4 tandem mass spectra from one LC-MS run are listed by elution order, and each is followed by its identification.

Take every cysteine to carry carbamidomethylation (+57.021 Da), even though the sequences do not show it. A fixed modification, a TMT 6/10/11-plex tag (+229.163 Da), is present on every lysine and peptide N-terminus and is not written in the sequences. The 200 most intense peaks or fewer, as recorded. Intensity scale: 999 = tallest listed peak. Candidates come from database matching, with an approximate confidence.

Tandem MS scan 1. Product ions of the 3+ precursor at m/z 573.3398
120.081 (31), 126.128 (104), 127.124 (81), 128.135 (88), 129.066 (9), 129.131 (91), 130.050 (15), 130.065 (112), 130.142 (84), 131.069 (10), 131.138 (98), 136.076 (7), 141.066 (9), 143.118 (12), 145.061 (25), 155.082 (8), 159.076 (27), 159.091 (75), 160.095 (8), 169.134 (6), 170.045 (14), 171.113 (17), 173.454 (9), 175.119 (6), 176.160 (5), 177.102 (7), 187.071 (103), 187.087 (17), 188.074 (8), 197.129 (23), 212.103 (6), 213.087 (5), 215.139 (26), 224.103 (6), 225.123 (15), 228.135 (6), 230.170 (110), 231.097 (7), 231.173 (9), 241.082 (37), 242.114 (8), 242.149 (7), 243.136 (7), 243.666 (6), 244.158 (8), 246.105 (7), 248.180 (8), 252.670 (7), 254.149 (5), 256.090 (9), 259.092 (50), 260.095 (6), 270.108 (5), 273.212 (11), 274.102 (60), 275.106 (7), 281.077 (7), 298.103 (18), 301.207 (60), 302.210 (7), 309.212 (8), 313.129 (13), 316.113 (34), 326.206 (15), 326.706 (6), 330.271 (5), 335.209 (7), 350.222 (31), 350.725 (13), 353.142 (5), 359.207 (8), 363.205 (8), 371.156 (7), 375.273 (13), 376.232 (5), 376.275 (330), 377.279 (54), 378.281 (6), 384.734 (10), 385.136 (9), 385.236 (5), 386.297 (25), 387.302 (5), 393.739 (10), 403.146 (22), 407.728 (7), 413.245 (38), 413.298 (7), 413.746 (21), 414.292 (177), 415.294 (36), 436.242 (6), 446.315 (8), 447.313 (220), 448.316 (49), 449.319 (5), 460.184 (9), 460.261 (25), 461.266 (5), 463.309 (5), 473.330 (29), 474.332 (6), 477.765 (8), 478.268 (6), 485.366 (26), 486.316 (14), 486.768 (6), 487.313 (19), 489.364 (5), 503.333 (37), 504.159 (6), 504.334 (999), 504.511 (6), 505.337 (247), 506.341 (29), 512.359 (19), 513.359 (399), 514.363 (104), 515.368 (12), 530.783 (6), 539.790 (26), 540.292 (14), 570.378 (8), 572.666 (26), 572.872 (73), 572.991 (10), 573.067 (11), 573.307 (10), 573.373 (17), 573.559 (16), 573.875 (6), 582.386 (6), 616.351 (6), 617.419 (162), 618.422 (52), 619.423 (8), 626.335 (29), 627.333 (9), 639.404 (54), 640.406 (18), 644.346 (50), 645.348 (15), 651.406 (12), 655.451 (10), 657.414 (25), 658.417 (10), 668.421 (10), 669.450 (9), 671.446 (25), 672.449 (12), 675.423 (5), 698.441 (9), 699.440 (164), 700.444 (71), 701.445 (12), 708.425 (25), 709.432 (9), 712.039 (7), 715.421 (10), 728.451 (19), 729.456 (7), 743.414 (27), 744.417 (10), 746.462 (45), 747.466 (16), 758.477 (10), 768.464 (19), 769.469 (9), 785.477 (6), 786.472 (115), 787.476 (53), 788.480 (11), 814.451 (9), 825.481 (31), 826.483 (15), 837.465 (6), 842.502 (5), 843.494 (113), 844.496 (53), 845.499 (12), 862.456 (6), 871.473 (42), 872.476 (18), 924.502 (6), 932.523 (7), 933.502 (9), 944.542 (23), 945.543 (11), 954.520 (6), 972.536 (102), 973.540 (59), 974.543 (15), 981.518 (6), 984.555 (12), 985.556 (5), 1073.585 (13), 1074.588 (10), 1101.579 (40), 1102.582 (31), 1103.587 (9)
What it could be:
1. AIVWSGEELGAK (confidence 0.90)
2. RTSPPFGLEGAK (confidence 0.05)
Mods: only the fixed ones
Theoretical neutral mass: 1716.9816 Da
Peak identities for the first candidate: 126.128 (reporter), 127.124 (reporter), 128.135 (reporter), 129.066 (internal-GA), 129.131 (reporter), 130.142 (reporter), 131.138 (reporter), 143.118 (internal-LG-CO), 145.061 (internal-SG), 159.076 (internal-GE-CO), 159.091 (immonium W), 160.095 (immonium W+i), 171.113 (internal-LG), 187.071 (internal-GE), 188.074 (internal-GE+i), 215.139 (internal-EL-CO), 225.123 (internal-EL-H2O), 230.170 (intact tag), 231.097 (internal-EE-CO), 231.173 (intact tag+i), 241.082 (internal-EE-H2O), 242.149 (internal-LGA), 243.136 (internal-EL), 244.158 (y3-NH3(2+)), 252.670 (y3(2+)), 259.092 (internal-EE), 260.095 (internal-EE+i), 273.212 (a1), 274.102 (internal-SGE), 275.106 (internal-SGE+i), 298.103 (internal-GEE-H2O), 301.207 (b1), 302.210 (b1+i), 309.212 (y4(2+)), 316.113 (internal-GEE), 376.275 (y1), 377.279 (y1+i), 378.281 (y1+2i), 386.297 (a2), 387.302 (a2+i), 403.146 (internal-SGEE), 414.292 (b2), 415.294 (b2+i), 447.313 (y2), 448.316 (y2+i), 449.319 (y2+2i), 460.184 (internal-WSGE), 485.366 (a3), 487.313 (y3-NH3), 504.334 (y3), 505.337 (y3+i), 506.341 (y3+2i), 513.359 (b3), 514.363 (b3+i), 515.368 (b3+2i), 617.419 (y4), 618.422 (y4+i), 619.423 (y4+2i), 644.346 (y10-NH3(2+)), 671.446 (a4), 672.449 (a4+i), 699.440 (b4), 700.444 (b4+i), 701.445 (b4+2i), 728.451 (y5-H2O), 729.456 (y5-H2O+i), 746.462 (y5), 747.466 (y5+i), 758.477 (a5), 768.464 (b5-H2O), 769.469 (b5-H2O+i), 786.472 (b5), 787.476 (b5+i), 788.480 (b5+2i), 825.481 (b6-H2O), 826.483 (b6-H2O+i), 843.494 (b6), 844.496 (b6+i), 845.499 (b6+2i), 932.523 (y7), 944.542 (a7), 945.543 (a7+i), 954.520 (b7-H2O), 972.536 (b7), 973.540 (b7+i), 974.543 (b7+2i), 1073.585 (a8), 1074.588 (a8+i), 1101.579 (b8), 1102.582 (b8+i), 1103.587 (b8+2i)

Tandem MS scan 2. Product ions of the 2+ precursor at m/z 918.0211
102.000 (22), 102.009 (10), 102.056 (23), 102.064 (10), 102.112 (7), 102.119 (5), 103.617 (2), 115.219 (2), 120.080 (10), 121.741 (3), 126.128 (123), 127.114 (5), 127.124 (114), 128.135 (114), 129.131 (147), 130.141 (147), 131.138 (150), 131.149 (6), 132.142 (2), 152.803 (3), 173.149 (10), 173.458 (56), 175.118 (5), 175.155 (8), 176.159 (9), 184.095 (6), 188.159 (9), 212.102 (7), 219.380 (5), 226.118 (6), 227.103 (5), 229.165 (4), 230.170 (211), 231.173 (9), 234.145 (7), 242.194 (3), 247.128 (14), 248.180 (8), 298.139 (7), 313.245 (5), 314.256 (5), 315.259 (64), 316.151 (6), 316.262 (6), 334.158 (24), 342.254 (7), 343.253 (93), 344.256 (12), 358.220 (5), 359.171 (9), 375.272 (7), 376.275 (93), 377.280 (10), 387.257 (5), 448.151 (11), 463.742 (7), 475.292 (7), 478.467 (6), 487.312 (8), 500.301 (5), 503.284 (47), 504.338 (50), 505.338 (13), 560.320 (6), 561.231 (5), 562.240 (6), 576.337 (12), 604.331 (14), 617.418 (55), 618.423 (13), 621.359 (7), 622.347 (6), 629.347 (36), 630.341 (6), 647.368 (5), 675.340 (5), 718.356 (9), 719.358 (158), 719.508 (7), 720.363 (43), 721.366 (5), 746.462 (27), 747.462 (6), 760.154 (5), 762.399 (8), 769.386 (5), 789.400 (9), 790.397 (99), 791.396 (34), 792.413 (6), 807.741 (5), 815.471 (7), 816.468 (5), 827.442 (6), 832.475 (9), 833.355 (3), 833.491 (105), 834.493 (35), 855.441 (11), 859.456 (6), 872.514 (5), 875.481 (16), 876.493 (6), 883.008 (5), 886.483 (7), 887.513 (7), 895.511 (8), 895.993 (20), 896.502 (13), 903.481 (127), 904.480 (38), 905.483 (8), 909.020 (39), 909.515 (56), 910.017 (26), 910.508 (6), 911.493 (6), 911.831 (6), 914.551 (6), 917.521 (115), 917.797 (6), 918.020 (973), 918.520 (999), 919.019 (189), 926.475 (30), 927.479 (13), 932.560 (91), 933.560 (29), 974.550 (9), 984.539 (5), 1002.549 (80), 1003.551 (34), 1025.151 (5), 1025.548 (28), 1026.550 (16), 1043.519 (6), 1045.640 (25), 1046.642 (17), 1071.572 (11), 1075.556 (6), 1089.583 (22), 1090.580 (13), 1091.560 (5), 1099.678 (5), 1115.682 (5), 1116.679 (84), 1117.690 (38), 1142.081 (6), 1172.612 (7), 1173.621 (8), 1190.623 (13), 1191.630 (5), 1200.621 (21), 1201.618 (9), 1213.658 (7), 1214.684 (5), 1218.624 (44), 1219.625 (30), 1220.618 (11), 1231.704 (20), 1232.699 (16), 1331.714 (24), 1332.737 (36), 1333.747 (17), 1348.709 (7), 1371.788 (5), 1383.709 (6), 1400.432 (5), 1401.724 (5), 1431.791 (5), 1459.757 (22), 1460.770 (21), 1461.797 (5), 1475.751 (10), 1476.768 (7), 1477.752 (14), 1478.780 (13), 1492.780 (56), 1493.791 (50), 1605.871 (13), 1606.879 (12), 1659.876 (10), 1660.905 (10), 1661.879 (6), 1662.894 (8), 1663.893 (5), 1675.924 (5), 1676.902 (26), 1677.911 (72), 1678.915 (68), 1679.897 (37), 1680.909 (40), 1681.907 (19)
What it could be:
1. ICTDAIVSELQK (confidence 0.99)
Mods: only the fixed ones
Theoretical neutral mass: 1834.0276 Da
Peak identities: 102.056 (immonium E), 126.128 (reporter), 127.124 (reporter), 128.135 (reporter), 129.131 (reporter), 130.141 (reporter), 131.138 (reporter), 131.149 (reporter), 132.142 (reporter+i), 230.170 (intact tag), 231.173 (intact tag+i), 298.139 (internal-VSE-H2O), 315.259 (a1), 316.151 (internal-VSE), 316.262 (a1+i), 343.253 (b1), 344.256 (b1+i), 376.275 (y1), 377.280 (y1+i), 448.151 (internal-CTDA), 475.292 (a2), 487.312 (y2-NH3), 503.284 (b2), 504.338 (y2), 505.338 (y2+i), 576.337 (a3), 604.331 (b3), 617.418 (y3), 618.423 (y3+i), 719.358 (b4), 720.363 (b4+i), 721.366 (b4+2i), 746.462 (y4), 747.462 (y4+i), 762.399 (a5), 790.397 (b5), 791.396 (b5+i), 815.471 (y5-H2O), 816.468 (y5-H2O+i), 833.491 (y5), 834.493 (y5+i), 875.481 (a6), 903.481 (b6), 904.480 (b6+i), 905.483 (b6+2i), 909.020 (parent-H2O(2+)), 909.515 (parent-NH3(2+)), 910.017 (parent-NH3(2+)+i), 914.551 (y6-H2O), 918.020 (parent(2+)), 918.520 (parent(2+)+i), 919.019 (parent(2+)+2i), 932.560 (y6), 933.560 (y6+i), 974.550 (a7), 984.539 (b7-H2O), 1002.549 (b7), 1003.551 (b7+i), 1045.640 (y7), 1046.642 (y7+i), 1071.572 (b8-H2O), 1089.583 (b8), 1090.580 (b8+i), 1116.679 (y8), 1117.690 (y8+i), 1190.623 (a9), 1191.630 (a9+i), 1200.621 (b9-H2O), 1201.618 (b9-H2O+i), 1214.684 (y9-NH3), 1218.624 (b9), 1219.625 (b9+i), 1220.618 (b9+2i), 1231.704 (y9), 1232.699 (y9+i), 1331.714 (b10), 1332.737 (y10), 1333.747 (y10+i), 1459.757 (b11), 1460.770 (b11+i), 1475.751 (y11-NH3), 1492.780 (y11), 1493.791 (y11+i)

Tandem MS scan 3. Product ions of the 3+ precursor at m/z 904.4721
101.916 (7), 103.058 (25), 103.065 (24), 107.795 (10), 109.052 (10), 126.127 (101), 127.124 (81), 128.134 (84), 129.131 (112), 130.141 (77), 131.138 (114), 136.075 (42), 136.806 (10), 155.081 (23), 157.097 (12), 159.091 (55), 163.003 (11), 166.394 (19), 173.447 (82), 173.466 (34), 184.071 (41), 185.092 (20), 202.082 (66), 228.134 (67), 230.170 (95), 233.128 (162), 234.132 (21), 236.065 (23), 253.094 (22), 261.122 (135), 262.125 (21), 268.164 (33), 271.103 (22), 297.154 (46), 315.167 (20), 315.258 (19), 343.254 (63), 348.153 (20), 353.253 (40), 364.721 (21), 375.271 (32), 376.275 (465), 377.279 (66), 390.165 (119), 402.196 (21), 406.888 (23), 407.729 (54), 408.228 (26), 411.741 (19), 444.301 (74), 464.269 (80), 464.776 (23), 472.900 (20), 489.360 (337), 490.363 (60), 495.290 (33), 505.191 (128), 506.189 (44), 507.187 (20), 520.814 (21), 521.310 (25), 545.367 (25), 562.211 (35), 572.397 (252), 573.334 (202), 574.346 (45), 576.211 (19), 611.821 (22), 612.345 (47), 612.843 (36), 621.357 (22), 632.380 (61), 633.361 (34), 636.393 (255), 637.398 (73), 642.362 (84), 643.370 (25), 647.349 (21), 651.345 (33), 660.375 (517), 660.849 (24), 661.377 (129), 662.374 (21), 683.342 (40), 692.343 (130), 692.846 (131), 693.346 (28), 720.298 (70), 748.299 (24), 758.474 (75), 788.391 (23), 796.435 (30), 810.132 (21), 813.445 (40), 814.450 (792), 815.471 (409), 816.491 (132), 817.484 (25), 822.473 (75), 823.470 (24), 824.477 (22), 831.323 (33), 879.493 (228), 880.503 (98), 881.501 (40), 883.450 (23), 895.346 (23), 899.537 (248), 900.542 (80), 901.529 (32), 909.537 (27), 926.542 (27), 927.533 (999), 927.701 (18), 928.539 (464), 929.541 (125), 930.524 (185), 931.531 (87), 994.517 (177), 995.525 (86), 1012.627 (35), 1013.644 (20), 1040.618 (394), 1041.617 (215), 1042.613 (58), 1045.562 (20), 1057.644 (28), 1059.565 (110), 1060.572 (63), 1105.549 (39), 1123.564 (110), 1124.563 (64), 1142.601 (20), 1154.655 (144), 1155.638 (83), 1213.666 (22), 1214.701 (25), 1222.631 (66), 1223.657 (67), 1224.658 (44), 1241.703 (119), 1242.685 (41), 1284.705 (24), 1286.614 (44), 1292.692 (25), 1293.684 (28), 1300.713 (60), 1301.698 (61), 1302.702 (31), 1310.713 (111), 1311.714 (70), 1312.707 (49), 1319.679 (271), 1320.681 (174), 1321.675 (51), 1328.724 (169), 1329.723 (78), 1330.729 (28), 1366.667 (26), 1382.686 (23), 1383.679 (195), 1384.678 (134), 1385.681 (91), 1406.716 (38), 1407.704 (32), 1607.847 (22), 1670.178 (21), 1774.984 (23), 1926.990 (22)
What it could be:
1. LTESPGLINSSPYEDGWM(+15.99)IK (confidence 0.99)
Mods: oxidation on M18
Theoretical neutral mass: 2710.3930 Da
Peak identities: 126.127 (reporter), 127.124 (reporter), 128.134 (reporter), 129.131 (reporter), 130.141 (reporter), 131.138 (reporter), 136.075 (immonium Y), 155.081 (internal-PG), 157.097 (internal-SP-CO), 159.091 (immonium W), 184.071 (internal-NS-H2O), 185.092 (internal-SP), 202.082 (internal-NS), 228.134 (internal-IN), 230.170 (intact tag), 233.128 (internal-PY-CO), 234.132 (internal-PY-CO+i), 261.122 (internal-PY), 262.125 (internal-PY+i), 268.164 (internal-PGL), 297.154 (internal-INS-H2O), 315.167 (internal-INS), 315.258 (a1), 343.254 (b1), 348.153 (internal-SPY), 376.275 (y1), 377.279 (y1+i), 390.165 (internal-PYE), 402.196 (internal-INSS), 411.741 (y4(2+)), 444.301 (b2), 489.360 (y2), 490.363 (y2+i), 495.290 (internal-PGLIN), 505.191 (internal-PYED), 562.211 (internal-PYEDG), 572.397 (y3-CH4SO), 632.380 (a4), 636.393 (y3), 637.398 (y3+i), 642.362 (b4-H2O), 643.370 (b4-H2O+i), 660.375 (b4), 661.377 (b4+i), 662.374 (b4+2i), 683.342 (y9-H2O(2+)), 692.343 (y9(2+)), 692.846 (y9(2+)+i), 693.346 (y9(2+)+2i), 758.474 (y4-CH4SO), 796.435 (b6-H2O), 814.450 (b6), 822.473 (y4), 823.470 (y4+i), 824.477 (y4+2i), 879.493 (y5), 880.503 (y5+i), 881.501 (y5+2i), 899.537 (a7), 900.542 (a7+i), 927.533 (b7), 928.539 (b7+i), 929.541 (b7+2i), 930.524 (y6-CH4SO), 931.531 (y6-CH4SO+i), 994.517 (y6), 995.525 (y6+i), 1012.627 (a8), 1040.618 (b8), 1041.617 (b8+i), 1042.613 (b8+2i), 1059.565 (y7-CH4SO), 1060.572 (y7-CH4SO+i), 1105.549 (y7-H2O), 1123.564 (y7), 1124.563 (y7+i), 1154.655 (b9), 1222.631 (y8-CH4SO), 1241.703 (b10), 1310.713 (b11-H2O), 1311.714 (b11-H2O+i), 1312.707 (b11-H2O+2i), 1319.679 (y9-CH4SO), 1320.681 (y9-CH4SO+i), 1321.675 (y9-CH4SO+2i), 1328.724 (b11), 1329.723 (b11+i), 1330.729 (b11+2i), 1383.679 (y9), 1384.678 (y9+i), 1385.681 (y9+2i), 1406.716 (y10-CH4SO)

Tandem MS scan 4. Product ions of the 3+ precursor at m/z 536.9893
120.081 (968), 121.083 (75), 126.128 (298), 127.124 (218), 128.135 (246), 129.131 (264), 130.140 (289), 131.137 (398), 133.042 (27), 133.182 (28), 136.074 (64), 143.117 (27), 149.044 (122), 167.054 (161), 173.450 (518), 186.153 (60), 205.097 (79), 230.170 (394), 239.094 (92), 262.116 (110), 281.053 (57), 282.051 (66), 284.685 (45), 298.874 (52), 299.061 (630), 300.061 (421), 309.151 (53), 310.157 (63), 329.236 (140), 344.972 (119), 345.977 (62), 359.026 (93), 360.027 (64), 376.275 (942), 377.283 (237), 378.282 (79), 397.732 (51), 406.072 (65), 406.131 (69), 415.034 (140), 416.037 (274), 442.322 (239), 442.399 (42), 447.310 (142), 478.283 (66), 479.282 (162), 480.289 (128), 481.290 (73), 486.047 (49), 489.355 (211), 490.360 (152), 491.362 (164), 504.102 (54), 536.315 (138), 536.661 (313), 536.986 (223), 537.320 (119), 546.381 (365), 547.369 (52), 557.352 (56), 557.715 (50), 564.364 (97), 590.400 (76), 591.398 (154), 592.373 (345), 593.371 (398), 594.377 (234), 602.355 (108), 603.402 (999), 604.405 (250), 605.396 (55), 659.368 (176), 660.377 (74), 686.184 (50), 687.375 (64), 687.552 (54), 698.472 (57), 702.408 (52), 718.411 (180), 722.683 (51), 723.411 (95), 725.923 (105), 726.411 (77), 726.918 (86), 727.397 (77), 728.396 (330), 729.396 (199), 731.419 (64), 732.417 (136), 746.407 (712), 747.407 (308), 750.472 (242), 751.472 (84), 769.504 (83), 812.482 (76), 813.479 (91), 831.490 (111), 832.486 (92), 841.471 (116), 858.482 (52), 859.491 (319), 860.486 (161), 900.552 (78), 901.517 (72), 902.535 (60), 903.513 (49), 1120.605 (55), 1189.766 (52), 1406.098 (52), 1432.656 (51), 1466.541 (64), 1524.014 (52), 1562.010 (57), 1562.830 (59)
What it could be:
1. VICGSLFGGLK (confidence 0.99)
Mods: only the fixed ones
Theoretical neutral mass: 1607.9475 Da
Peak identities: 120.081 (immonium F), 121.083 (immonium F+i), 126.128 (reporter), 127.124 (reporter), 128.135 (reporter), 129.131 (reporter), 130.140 (reporter), 131.137 (reporter), 133.042 (immonium C(cam)), 205.097 (internal-FG), 230.170 (intact tag), 262.116 (internal-FGG), 329.236 (b1), 376.275 (y1), 442.322 (b2), 489.355 (y2), 536.986 (parent(3+)), 537.320 (parent(3+)+i), 546.381 (y3), 602.355 (b3), 603.402 (y4), 604.405 (y4+i), 659.368 (b4), 660.377 (b4+i), 718.411 (a5), 728.396 (b5-H2O), 729.396 (b5-H2O+i), 746.407 (b5), 747.407 (b5+i), 750.472 (y5), 751.472 (y5+i), 831.490 (a6), 832.486 (a6+i), 841.471 (b6-H2O), 859.491 (b6), 1120.605 (b9)

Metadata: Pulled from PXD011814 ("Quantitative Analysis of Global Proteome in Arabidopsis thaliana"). In terms of species, the sample is from Arabidopsis thaliana. Experimental condition: material: seedling. The proteins underwent trypsin digestion. The fragmentation method was HCD, and the measurements were made on Q Exactive.